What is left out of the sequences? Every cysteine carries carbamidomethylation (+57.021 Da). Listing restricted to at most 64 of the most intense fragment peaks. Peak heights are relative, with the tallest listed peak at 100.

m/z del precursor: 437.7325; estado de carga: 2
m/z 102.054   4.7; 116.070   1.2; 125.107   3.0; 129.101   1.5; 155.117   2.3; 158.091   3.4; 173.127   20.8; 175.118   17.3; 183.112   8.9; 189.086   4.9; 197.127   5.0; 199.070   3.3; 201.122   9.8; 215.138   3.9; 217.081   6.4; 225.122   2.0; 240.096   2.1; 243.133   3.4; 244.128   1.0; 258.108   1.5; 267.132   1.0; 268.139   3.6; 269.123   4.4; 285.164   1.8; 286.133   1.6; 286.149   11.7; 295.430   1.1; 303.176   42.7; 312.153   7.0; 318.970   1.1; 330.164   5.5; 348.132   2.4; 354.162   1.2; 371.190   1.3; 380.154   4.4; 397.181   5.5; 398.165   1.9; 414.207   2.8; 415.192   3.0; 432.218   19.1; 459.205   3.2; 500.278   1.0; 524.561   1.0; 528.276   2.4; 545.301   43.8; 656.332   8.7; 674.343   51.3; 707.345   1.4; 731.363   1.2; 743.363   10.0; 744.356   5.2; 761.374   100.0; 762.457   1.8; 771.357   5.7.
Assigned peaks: {"y1": 175.118, "y2": 303.176, "y3": 432.218, "y4": 545.301, "y5": 674.343, "y6": 761.374, "b2": 201.122, "b3": 330.164, "y1-NH3": 158.091, "y2-H2O": 285.164, "y2-NH3": 286.149, "y3-H2O": 414.207, "y3-NH3": 415.192, "y4-NH3": 528.276, "y5-H2O": 656.332, "y6-H2O": 743.363, "b2-H2O": 183.112, "b3-H2O": 312.153, "a2": 173.127, "internal-SE-CO": 189.086, "internal-SE-H2O": 199.070, "internal-EL-CO": 215.138, "internal-SE": 217.081, "internal-EL-H2O": 225.122, "internal-EQ-H2O": 240.096, "internal-EL": 243.133, "internal-EQ": 258.108, "internal-LEQ": 371.190, "internal-SELE": 459.205, "immonium E": 102.054}
Putative peptide: LSELEQR 99%
Elemental formula: C36H63N11O14 | Calculated mass: 873.4556 Da | Share of listed intensity explained: 87% | Bonds covered: 6 of 6 | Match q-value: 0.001

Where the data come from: The proteins had been digested by trypsin. The mass spectrometer used was Orbitrap Fusion Lumos, with HCD as the fragmentation method.